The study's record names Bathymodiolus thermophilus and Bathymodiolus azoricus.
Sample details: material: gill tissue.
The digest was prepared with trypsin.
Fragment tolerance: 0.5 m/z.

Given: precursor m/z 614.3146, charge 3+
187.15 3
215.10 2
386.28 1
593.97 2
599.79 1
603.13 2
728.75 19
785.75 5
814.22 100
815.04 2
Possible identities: {"TLGNPFDFIVFDDRGK": "uncertain"}
Measured neutral mass: 1839.922 Da
Fragment annotation:
- 215.10: b2
- 386.28: b4
- 728.75: y12++
- 785.75: y13++
- 814.22: y14++